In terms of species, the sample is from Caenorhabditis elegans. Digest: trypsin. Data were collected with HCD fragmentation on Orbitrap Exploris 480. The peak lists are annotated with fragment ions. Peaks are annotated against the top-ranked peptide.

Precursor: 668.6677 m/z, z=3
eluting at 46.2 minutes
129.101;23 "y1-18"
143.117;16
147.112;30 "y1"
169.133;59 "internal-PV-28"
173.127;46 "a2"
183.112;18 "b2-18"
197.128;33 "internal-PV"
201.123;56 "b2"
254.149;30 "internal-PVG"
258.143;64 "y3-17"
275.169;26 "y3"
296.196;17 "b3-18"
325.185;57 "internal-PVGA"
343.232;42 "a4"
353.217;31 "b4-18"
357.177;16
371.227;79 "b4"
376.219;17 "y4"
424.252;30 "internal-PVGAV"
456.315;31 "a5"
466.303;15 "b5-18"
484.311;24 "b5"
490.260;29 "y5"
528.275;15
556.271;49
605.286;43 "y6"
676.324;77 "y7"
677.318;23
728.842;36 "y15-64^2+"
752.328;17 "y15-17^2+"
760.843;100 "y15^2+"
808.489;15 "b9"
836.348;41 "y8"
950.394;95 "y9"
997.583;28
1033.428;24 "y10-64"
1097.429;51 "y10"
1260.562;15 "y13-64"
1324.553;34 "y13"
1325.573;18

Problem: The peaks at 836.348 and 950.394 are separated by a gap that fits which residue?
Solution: Gap 114.046: asparagine (N), residue mass 114.043.

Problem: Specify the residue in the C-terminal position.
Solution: K = lysine.

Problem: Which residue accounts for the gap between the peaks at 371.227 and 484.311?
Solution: Here the gap is 113.084, a match for leucine or isoleucine (L/I) with its residue mass of 113.084.

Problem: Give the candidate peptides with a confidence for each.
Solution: ISLGLPVGAVM[Oxidation]NC[Carbamidomethyl]ADNTGAK
Reliability: 0.99

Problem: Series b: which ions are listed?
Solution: b2, b4, b5 and b9.

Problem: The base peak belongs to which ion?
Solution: m/z 760.843 is identified as y15^2+, representing the last 15 residues (PVGAVMNCADNTGAK), charge 2+.

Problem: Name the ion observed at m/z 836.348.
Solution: The ion y8 accounts for m/z 836.348: the last 8 residues (CADNTGAK), charge 1+.

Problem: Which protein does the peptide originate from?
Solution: Large ribosomal subunit protein uL14 (rpl-23, P48158), residues 16 to 35.